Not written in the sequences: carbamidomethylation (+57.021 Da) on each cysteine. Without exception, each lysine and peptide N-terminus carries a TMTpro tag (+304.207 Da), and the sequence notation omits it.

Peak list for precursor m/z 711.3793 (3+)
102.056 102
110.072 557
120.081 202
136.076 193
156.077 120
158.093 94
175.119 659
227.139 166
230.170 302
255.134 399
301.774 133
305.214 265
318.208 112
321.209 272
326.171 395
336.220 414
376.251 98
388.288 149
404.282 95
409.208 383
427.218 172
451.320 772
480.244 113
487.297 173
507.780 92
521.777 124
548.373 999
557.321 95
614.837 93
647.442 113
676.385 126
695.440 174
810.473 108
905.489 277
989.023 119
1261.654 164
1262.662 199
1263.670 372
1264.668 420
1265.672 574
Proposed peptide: GATASPDDQ(+0.98)LRIDQLAR
Confidence: more likely than not
Observed mass: 2131.116 Da
Interpreted peaks:
102.056 102 ?
110.072 557 ?
120.081 202 ?
136.076 193 ?
156.077 120 ?
158.093 94 y1-NH3
175.119 659 y1
227.139 166 ?
230.170 302 ?
255.134 399 ?
301.774 133 ?
305.214 265 tag ion
318.208 112 ?
321.209 272 ?
326.171 395 ?
336.220 414 ?
376.251 98 ?
388.288 149 ?
404.282 95 ?
409.208 383 ?
427.218 172 ?
451.320 772 ?
480.244 113 ?
487.297 173 y4
507.780 92 ?
521.777 124 ?
548.373 999 ?
557.321 95 y9(2+)
614.837 93 y10(2+)
647.442 113 ?
676.385 126 ?
695.440 174 ?
810.473 108 ?
905.489 277 ?
989.023 119 ?
1261.654 164 ?
1262.662 199 ?
1263.670 372 ?
1264.668 420 ?
1265.672 574 ?

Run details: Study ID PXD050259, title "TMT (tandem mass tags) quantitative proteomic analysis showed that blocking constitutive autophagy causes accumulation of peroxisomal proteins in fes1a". The biological material was derived from Arabidopsis thaliana. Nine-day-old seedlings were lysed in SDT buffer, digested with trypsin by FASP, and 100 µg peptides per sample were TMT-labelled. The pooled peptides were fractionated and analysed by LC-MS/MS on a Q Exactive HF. Recorded for this sample: material: seedlings; medium: MS solid medium. Protease for the digest: trypsin. Instrument: Q Exactive HF; fragmentation: HCD.